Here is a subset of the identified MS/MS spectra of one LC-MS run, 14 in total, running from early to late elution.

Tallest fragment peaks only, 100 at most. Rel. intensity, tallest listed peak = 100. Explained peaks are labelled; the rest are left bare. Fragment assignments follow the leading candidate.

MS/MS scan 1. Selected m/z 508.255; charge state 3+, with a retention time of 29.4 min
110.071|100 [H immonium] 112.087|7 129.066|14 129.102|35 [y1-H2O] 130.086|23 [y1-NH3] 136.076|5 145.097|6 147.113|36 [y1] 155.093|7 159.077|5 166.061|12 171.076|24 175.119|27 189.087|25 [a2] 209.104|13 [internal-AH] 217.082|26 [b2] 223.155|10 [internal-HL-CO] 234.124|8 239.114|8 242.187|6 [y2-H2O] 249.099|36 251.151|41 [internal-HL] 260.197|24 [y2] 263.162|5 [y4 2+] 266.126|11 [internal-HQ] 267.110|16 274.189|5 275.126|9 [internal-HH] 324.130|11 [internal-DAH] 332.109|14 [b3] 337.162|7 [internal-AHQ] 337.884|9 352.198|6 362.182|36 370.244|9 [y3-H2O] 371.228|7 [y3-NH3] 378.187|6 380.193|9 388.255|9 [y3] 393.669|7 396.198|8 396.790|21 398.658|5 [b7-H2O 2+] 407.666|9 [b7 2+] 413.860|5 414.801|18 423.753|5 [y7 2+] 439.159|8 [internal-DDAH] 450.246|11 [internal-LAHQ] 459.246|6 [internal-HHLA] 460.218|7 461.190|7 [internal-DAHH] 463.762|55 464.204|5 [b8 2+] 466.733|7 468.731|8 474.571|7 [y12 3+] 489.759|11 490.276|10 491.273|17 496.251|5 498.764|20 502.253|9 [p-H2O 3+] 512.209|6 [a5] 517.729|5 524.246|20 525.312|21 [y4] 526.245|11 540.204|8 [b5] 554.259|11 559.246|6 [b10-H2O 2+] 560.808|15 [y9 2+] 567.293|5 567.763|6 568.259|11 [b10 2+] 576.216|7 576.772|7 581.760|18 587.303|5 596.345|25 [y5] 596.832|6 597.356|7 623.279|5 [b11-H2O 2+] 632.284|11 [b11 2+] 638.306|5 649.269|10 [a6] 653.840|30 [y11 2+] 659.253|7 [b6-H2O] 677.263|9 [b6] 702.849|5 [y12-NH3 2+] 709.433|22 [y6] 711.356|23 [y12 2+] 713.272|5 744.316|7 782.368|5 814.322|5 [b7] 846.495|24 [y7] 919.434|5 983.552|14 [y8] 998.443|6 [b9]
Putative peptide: TDDAHHHLAHQIK, probability 0.99
Protein match: Pseudouridine synthase (GQ588_11255, A0A857DKB9)

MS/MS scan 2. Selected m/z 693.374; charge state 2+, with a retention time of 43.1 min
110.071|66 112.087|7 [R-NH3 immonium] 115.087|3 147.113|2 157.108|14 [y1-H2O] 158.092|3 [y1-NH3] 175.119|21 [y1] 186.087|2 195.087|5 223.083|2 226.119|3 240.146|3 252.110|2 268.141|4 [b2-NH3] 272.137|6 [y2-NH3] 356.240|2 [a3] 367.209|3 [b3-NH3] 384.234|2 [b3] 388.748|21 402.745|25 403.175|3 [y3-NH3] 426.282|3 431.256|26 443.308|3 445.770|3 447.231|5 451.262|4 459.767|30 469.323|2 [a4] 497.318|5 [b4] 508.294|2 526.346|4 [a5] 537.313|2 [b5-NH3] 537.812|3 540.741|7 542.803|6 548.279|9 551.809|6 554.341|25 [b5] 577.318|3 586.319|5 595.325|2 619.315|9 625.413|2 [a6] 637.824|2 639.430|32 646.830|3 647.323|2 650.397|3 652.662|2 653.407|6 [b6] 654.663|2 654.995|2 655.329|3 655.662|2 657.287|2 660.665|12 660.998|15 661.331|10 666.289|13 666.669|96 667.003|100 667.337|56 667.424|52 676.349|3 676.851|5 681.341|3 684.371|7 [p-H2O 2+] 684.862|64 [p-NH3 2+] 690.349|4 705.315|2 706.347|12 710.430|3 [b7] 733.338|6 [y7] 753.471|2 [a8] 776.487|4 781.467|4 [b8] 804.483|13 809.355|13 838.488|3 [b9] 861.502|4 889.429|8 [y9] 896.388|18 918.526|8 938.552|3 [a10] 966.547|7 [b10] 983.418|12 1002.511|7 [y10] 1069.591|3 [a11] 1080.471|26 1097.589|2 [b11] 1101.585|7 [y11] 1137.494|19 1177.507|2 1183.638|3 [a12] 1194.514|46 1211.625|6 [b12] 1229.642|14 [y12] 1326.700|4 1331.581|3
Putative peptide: RQVIGVGAGQMNR, probability 0.99
Protein match: Bifunctional purine biosynthesis protein PurH (purH, A0A857DFQ9)

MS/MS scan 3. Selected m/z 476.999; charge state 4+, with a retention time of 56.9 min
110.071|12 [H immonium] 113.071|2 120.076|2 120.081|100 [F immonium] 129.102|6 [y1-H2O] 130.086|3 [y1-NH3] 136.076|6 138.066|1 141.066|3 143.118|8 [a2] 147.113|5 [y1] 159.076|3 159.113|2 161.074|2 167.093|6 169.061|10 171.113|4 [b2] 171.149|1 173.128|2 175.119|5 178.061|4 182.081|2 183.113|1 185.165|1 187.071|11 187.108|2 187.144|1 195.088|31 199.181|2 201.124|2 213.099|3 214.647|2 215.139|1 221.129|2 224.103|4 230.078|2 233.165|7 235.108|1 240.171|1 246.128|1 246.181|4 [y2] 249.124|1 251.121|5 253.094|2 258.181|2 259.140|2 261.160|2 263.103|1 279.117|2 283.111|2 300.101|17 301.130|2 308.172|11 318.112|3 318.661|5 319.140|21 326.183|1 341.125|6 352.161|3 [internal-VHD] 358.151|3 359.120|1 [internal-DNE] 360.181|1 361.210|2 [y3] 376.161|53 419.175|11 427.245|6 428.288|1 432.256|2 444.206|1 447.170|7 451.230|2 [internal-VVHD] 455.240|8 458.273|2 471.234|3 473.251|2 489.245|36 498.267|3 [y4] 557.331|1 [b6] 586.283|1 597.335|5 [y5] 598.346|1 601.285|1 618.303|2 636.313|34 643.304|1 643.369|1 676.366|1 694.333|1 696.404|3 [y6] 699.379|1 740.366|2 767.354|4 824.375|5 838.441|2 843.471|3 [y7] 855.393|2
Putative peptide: AVVSVTFDNEFVVHDVK, probability 0.99
Protein match: Putative septation protein SpoVG (spoVG, A0A857DDQ2)

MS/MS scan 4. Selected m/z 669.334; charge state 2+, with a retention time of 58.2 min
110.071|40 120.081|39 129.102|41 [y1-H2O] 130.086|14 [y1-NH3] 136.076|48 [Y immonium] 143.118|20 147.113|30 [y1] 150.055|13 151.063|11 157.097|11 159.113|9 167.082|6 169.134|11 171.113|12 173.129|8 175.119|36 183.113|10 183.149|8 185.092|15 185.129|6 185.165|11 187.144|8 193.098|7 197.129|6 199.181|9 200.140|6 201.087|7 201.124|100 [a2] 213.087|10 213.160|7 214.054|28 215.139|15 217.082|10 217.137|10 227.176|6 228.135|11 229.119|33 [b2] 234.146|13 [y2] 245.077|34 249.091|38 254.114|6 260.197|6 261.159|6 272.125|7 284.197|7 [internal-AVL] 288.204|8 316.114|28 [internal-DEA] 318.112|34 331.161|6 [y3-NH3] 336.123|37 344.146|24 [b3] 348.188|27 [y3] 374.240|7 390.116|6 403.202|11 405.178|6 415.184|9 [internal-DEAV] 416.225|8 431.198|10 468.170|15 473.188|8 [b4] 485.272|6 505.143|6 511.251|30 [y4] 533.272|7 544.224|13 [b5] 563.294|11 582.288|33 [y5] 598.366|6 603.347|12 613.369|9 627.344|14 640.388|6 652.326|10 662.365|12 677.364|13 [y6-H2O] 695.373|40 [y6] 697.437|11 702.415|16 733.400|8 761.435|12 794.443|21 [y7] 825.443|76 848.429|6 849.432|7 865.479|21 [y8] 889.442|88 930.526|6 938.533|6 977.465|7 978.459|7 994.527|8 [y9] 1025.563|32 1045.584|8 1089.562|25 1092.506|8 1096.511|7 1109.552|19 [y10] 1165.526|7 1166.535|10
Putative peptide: DLDEAVLAYNSK, probability 0.99
Protein match: DNA-directed RNA polymerase subunit beta' (rpoC, A0A857DFG1)

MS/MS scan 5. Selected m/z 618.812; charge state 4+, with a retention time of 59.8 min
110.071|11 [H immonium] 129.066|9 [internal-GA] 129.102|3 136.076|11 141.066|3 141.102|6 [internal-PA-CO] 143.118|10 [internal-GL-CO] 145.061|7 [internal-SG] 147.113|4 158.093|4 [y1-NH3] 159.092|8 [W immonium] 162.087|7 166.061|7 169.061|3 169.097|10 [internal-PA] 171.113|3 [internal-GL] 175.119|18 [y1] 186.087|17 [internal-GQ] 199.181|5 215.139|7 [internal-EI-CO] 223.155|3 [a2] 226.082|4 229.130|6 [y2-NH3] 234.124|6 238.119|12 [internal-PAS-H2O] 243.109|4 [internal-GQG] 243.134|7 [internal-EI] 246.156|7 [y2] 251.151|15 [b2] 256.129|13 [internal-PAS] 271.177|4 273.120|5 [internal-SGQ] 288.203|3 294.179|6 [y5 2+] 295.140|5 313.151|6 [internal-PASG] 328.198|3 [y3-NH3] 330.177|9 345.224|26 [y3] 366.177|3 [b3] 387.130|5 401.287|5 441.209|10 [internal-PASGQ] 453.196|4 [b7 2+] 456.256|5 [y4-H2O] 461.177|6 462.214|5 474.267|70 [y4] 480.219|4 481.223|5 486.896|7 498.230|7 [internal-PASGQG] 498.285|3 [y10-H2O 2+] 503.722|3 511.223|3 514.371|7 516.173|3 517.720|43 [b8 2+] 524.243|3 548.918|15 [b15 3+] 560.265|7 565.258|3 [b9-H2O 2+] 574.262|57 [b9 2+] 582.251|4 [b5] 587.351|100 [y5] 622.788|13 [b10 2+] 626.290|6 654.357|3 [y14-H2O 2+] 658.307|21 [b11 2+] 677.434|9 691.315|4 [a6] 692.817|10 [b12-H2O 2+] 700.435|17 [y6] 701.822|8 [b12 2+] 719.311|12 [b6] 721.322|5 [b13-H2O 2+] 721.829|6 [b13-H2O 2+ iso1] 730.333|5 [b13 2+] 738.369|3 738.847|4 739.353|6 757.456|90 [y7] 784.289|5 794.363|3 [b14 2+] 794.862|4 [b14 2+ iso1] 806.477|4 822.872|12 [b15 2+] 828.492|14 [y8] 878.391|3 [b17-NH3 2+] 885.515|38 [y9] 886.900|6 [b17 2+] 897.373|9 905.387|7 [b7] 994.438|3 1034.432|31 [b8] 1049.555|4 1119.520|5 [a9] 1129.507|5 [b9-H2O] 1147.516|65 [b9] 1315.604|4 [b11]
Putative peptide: IHDTDHWEIPASGQGAGLIEVAR, probability 0.99
Protein match: Nickel-dependent hydrogenase large subunit (GQ588_03000, A0A857DEJ3)

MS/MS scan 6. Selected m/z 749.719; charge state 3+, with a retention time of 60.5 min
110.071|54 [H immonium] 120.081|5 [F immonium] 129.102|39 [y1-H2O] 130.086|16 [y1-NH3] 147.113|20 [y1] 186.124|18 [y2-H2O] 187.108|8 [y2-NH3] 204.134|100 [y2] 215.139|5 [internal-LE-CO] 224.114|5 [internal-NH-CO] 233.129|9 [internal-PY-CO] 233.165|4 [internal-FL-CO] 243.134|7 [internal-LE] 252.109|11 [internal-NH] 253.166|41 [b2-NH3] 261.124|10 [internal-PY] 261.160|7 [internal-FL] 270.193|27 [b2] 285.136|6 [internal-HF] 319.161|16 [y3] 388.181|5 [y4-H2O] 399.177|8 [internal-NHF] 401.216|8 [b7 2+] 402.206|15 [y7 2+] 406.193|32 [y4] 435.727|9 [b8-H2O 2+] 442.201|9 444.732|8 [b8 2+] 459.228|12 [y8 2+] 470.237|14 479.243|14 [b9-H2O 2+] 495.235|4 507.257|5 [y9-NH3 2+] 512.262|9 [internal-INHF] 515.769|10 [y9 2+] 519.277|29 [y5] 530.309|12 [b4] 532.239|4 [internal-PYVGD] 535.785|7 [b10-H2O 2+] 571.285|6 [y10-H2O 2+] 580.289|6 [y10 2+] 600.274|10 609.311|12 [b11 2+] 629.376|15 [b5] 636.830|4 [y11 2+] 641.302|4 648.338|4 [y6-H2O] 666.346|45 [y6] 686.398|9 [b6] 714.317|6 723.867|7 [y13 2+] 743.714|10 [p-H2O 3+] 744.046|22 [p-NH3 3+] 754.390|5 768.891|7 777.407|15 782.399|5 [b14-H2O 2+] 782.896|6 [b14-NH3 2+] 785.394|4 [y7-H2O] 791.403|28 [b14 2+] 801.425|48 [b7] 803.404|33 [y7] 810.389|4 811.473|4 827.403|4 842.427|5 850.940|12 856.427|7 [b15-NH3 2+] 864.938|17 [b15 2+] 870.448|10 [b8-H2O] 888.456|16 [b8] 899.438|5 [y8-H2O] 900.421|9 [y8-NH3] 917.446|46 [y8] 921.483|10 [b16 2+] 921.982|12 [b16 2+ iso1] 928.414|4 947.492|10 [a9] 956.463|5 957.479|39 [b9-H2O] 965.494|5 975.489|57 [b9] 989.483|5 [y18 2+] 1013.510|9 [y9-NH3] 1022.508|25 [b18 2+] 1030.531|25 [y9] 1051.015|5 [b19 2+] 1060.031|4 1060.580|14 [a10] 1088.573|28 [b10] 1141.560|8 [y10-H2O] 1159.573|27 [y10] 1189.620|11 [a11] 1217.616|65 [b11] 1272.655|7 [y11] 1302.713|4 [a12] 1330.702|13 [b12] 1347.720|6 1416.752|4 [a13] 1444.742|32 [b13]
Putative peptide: IRPYVGDSSLEINHFLSDGK, probability 0.99
Protein match: Adenylosuccinate synthetase (purA, A0A857DMI8)

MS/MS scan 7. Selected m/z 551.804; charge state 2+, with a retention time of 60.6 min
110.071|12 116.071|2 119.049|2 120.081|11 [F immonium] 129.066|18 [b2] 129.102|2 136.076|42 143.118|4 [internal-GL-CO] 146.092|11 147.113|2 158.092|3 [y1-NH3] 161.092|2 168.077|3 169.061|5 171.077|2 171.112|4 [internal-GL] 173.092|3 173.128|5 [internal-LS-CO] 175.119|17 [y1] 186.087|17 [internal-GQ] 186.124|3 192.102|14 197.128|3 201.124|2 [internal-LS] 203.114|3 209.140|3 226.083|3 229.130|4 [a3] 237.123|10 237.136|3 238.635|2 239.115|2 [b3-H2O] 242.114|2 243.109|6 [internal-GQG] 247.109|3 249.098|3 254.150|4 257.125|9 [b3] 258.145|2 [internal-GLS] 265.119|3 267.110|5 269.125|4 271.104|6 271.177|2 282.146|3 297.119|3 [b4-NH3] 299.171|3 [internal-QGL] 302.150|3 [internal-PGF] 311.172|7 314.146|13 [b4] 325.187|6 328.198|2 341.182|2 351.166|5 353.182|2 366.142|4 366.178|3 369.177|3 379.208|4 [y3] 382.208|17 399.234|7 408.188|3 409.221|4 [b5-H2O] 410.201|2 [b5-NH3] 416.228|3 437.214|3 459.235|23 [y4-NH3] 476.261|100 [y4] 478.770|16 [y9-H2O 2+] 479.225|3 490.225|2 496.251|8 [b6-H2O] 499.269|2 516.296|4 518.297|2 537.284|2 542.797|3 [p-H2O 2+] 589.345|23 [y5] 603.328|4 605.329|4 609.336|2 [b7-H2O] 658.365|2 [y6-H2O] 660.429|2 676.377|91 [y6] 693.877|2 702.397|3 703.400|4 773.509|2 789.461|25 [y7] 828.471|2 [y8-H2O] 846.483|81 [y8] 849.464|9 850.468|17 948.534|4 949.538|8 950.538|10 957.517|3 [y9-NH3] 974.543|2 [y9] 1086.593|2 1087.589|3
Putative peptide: AGQGLSIPGFR, probability 0.99
Protein match: Trigger factor (tig, A0A857DJN7)
Likely co-fragmented peptide: YTAVEHVFVSPMLR/3 at m/z 550.29, with 265.119 is b2 | 516.296 is y4 | 603.328 is y5 | 702.397 is y6 | 849.464 is y7 | 948.534 is y8

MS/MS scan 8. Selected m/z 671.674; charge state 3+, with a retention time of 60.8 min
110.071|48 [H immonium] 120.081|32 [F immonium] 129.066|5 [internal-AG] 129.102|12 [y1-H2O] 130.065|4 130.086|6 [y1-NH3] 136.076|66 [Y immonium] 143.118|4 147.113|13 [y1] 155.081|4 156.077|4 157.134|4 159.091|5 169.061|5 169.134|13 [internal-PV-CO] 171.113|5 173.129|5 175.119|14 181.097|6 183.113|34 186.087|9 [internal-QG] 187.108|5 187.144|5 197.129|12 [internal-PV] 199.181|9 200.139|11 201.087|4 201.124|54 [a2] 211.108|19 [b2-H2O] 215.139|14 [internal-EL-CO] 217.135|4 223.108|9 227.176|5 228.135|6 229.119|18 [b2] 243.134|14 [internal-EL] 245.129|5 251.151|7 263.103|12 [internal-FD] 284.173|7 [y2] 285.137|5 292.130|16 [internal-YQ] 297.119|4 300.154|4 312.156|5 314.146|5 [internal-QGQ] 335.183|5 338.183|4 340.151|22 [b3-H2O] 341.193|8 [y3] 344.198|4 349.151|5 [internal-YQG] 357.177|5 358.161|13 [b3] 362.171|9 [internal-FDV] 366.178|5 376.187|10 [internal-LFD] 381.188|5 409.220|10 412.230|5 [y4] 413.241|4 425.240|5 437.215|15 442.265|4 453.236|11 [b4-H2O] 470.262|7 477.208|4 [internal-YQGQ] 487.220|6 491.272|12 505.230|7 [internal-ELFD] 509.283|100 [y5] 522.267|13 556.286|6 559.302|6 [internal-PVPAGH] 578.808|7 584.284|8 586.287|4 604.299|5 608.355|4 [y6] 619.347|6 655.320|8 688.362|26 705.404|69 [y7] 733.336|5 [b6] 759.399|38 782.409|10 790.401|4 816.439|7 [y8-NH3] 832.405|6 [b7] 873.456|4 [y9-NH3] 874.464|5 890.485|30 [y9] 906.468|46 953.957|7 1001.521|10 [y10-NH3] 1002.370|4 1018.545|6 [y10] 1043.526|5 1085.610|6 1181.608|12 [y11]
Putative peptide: EVELFDVYQGQPVPAGHK, probability 0.99
Protein match: Phenylalanine--tRNA ligase beta subunit (pheT, A0A857DFT3)

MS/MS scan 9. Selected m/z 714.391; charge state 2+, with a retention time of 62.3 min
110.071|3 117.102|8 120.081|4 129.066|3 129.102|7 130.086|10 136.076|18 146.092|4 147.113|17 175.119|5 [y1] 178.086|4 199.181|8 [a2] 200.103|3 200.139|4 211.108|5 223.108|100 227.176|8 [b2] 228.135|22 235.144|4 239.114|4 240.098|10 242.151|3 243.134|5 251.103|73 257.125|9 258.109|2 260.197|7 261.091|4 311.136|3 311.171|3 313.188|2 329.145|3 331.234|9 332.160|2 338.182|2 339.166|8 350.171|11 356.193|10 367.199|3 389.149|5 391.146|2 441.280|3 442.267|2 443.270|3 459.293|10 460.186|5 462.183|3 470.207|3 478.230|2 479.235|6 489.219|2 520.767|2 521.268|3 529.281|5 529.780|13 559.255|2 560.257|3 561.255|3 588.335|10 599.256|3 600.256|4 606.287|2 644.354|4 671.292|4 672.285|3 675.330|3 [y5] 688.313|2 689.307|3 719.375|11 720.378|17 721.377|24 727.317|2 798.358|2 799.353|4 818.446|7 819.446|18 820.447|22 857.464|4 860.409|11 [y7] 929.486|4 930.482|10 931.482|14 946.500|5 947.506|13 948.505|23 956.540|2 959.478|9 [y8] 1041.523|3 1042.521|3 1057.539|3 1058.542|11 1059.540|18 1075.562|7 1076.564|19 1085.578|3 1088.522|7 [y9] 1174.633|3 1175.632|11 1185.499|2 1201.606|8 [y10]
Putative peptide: ILLEVGQLEEER, probability 0.90
Protein match: Flagellar protein FlgN (GQ588_11750, A0A857DIZ8)
Likely co-fragmented peptide: GSVVEVNVPAGMLR/2 at m/z 714.39, with 644.354 is y6 | 857.464 is y8 | 956.540 is y9 | 1085.578 is y10

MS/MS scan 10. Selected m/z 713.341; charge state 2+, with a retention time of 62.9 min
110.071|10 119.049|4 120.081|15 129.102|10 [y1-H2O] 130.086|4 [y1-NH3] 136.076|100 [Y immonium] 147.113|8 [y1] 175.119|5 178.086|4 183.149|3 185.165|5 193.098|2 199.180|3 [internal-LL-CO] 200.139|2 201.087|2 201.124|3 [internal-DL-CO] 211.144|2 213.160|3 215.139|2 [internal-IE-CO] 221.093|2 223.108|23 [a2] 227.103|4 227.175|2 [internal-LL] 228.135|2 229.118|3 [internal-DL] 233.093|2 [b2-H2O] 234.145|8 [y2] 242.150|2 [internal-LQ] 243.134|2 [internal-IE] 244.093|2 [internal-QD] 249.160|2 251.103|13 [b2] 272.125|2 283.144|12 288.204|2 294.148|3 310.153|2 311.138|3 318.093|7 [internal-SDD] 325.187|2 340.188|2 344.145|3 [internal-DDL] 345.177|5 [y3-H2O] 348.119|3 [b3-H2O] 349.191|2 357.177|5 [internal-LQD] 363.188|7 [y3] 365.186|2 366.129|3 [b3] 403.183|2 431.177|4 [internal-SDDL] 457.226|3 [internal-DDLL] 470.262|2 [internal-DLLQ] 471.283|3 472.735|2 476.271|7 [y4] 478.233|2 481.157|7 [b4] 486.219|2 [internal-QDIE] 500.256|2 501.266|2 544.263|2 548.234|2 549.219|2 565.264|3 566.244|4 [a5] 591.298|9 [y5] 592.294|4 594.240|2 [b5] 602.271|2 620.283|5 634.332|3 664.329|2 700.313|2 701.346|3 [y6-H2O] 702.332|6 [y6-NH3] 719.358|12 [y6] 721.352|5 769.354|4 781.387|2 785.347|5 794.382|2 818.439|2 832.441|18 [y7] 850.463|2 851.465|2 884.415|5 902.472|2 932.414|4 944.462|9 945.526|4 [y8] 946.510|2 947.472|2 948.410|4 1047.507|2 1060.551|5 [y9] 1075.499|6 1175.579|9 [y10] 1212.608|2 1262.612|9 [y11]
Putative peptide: YSDDLLQDIESK, probability 0.99
Protein match: ATPase (GQ588_05535, A0A857DIX7)
Likely co-fragmented peptide: YFATHPINM[Oxidation]IYGYAEAMK/3 at m/z 712.67, with 311.138 is b2 | 349.191 is y3 | 478.233 is y4 | 620.283 is b5 | 769.354 is y7 | 932.414 is y8 | 944.462 is b8

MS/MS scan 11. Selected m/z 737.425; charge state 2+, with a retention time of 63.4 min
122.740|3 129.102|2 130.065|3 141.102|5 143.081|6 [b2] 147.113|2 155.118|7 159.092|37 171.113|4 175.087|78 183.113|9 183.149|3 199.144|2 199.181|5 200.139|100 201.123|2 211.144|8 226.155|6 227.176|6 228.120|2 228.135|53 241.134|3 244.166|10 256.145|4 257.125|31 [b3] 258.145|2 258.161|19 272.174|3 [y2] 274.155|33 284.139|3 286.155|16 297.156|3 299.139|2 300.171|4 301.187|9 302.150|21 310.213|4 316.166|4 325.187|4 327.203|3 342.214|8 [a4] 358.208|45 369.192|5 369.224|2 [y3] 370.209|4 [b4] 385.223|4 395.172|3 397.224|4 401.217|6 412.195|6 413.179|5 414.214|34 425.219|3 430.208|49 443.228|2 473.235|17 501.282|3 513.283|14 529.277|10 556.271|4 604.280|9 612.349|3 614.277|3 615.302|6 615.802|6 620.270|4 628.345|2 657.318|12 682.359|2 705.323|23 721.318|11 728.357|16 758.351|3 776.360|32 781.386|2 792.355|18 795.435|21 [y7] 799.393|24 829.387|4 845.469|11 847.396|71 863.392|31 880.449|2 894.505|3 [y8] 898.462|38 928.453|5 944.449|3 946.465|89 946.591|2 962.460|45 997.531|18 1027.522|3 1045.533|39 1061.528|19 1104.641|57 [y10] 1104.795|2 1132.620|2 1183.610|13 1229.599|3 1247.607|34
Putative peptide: AANIPLVPEVTPPR, probability 0.90
Protein match: Putative pyruvate, phosphate dikinase regulatory protein (ppsR, A0A857DEQ8)

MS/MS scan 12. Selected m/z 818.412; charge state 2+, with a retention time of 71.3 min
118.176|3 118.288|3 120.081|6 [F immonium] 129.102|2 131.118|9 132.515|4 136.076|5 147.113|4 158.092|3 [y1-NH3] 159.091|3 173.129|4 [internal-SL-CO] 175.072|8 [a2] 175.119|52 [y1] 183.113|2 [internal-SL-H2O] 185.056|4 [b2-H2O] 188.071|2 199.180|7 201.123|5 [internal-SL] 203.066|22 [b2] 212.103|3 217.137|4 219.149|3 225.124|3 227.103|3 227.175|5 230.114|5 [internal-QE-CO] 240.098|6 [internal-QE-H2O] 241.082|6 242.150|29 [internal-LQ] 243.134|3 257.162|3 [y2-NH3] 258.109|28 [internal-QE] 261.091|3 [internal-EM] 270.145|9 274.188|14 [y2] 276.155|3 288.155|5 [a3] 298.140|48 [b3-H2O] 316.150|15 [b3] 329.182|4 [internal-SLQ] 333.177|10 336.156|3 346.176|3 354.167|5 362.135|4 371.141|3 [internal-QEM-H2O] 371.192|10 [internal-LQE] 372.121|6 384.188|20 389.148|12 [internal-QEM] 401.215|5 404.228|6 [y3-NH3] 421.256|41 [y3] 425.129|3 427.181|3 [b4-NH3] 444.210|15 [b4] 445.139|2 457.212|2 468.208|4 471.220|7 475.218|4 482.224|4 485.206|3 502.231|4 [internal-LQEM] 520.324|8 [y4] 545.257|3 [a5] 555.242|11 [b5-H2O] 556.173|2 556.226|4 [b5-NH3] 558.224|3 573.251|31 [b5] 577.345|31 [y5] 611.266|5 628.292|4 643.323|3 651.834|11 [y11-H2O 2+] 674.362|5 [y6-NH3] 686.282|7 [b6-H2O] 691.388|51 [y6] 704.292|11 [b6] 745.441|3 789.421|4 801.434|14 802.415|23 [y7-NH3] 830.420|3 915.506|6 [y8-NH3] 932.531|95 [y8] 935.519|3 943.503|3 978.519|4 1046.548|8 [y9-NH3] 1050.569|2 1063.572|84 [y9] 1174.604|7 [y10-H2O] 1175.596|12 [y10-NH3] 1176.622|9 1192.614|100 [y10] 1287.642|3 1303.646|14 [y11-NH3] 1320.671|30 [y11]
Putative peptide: DSLQEMIQNGVFVR, probability 0.99
Protein match: DUF1015 family protein (GQ588_01345, A0A857DFU2)

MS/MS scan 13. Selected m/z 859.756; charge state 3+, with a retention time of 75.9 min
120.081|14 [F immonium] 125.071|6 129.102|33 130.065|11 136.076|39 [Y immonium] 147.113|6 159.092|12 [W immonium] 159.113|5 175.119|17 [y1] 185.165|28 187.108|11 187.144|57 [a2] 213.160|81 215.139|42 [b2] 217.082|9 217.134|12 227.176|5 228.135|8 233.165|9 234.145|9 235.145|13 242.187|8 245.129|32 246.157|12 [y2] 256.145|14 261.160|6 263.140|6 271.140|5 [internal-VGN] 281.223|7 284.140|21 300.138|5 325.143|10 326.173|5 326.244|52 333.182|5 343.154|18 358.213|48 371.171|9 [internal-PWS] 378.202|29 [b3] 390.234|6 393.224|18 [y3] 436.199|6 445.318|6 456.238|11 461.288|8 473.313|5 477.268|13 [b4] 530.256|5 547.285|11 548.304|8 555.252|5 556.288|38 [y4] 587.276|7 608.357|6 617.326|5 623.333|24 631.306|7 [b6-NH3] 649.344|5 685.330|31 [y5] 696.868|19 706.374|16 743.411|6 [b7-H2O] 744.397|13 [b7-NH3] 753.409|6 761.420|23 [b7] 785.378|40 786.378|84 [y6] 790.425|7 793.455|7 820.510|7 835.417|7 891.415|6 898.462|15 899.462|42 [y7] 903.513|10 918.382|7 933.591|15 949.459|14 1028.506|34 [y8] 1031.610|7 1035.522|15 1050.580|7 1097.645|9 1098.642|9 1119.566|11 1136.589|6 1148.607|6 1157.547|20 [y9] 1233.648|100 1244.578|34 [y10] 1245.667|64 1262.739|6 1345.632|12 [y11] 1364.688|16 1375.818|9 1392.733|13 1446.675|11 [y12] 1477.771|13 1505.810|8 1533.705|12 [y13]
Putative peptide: TLYVGNLPWSTTSEELTEYFAR, probability 0.99
Protein match: RNA-binding protein (GQ588_03120, A0A857DFX5)

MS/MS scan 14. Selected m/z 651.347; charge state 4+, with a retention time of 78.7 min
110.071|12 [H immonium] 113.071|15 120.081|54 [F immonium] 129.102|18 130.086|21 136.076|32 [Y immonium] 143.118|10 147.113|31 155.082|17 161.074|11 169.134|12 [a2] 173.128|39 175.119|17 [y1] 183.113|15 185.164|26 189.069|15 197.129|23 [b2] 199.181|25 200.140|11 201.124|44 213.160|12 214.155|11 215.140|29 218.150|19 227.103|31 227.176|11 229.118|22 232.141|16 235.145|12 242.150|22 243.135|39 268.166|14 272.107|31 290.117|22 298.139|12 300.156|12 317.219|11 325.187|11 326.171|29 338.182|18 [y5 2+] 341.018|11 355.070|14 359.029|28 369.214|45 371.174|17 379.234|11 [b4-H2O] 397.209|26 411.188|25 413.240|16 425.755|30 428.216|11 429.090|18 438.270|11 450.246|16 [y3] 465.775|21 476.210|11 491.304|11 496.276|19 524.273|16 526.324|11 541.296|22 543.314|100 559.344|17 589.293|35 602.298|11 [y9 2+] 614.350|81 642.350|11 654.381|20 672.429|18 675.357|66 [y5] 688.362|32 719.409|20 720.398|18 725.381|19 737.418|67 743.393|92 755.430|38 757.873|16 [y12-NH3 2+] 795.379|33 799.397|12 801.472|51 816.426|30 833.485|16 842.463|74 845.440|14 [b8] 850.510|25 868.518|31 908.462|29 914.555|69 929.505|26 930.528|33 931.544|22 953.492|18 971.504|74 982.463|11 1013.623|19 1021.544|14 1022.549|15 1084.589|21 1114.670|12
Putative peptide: VPLSVYDALIQTVHDYLPQFQR, probability 0.90
Protein match: Oligopeptidase F (pepF, A0A857DHE3)
Likely co-fragmented peptide: QLADIITLLEVEAPEVAK/3 at m/z 651.37, with 147.113 is y1 | 218.150 is y2 | 242.150 is b2 | 317.219 is y3 | 428.216 is b4 | 541.296 is b5 | 543.314 is y5 | 614.350 is y6 | 654.381 is b6 | 743.393 is y7 | 755.430 is b7 | 842.463 is y8 | 868.518 is b8 | 971.504 is y9 | 1084.589 is y10

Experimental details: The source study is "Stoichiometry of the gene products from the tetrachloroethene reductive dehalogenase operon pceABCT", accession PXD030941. The biological material was derived from Dehalobacter restrictus. Digestion was done with trypsin. Instrument: Orbitrap Exploris 480, HCD.